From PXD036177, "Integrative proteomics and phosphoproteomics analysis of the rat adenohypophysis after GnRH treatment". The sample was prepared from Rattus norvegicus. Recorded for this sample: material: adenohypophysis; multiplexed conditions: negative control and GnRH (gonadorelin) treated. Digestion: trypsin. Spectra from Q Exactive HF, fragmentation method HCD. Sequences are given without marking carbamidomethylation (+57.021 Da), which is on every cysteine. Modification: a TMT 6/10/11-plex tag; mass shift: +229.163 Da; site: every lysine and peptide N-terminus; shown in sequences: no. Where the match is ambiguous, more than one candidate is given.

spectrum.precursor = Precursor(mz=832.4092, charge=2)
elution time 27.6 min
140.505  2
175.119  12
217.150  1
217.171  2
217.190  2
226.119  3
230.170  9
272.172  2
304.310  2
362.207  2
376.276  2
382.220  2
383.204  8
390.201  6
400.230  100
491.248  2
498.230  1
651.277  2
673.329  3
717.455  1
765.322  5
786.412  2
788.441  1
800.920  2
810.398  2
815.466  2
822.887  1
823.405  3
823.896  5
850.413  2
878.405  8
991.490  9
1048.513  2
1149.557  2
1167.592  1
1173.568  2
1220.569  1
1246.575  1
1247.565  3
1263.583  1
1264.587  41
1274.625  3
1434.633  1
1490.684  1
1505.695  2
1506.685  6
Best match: CTCNLLGTDPQR - secure, 99%
Modifications: only the fixed ones | Calculated monoisotopic mass: 1662.8021 Da | Precursor error: +1.1 ppm | Share of listed intensity explained: 87% | Bond coverage: 10 of 11 | From protein: Laminin subunit beta-2 (Lamb2, P15800) | Position in protein: 1041-1052 | Order not fixed by the main ion series: P10-Q11
Fragment matches:
ion	m/z
y1	175.12
internal-PQ	226.12
cleaved tag	230.17
a1	362.21
y3-H2O	382.22
y3-NH3	383.20
b1	390.20
y3	400.23
b2	491.25
y4-NH3	498.23
b3	651.28
y6	673.33
b4	765.32
y7	786.41
precursor-H2O 2+	823.41
precursor-NH3 2+	823.90
a5	850.41
b5	878.41
b6	991.49
b7	1048.51
b8	1149.56
y10	1173.57
b9-H2O	1246.58
b9-NH3	1247.57
b9	1264.59
y11	1274.63